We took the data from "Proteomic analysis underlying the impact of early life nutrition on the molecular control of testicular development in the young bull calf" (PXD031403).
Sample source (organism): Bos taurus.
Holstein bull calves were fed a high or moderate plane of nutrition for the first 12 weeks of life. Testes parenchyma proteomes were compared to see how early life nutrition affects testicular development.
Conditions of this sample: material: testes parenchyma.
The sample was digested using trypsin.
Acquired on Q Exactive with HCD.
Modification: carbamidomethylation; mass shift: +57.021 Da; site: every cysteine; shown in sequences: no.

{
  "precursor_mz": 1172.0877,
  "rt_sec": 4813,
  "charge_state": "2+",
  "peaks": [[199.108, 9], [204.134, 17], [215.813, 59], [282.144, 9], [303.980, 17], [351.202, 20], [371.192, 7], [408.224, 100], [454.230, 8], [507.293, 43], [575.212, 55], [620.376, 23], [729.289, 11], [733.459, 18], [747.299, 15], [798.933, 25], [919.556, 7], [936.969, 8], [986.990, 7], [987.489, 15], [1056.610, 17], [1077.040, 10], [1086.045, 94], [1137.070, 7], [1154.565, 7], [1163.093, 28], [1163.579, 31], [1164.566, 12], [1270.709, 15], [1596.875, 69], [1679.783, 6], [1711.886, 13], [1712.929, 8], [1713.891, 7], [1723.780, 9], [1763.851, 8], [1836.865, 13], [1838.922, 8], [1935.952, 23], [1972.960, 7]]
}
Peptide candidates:
* ATPTTCDPTQVDHSVLLVGFGK	very strong
Mods: only the fixed ones | Chemical formula: C102H163N27O34S | Bonds covered: 13 of 21 | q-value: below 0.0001 | Taxon: Bos taurus | Neutral mass: 2342.161 Da | Order not fixed by the main ion series: A1-T2, P3-T4, T5-C6, P8-Q10, V11-D12, S14-V15, G21-K22
Explained peaks: 199.11 internal-TP | 204.13 y2 | 351.20 y3 | 371.19 b4 | 408.22 y4 | 454.23 b5-H2O | 507.29 y5 | 575.21 internal-PTTCD | 620.38 y6 | 729.29 b7-H2O | 733.46 y7 | 747.30 b7 | 798.93 y15++ | 919.56 y9 | 986.99 y18++ | 987.49 y18++ 13C | 1056.61 y10 | 1077.04 y20-H2O++ | 1086.05 y20++ | 1163.09 p-H2O++ | 1163.58 p-NH3++ | 1270.71 y12 | 1596.88 y15 | 1711.89 y16 | 1723.78 b16 | 1836.87 b17 | 1935.95 b18 | 1972.96 y18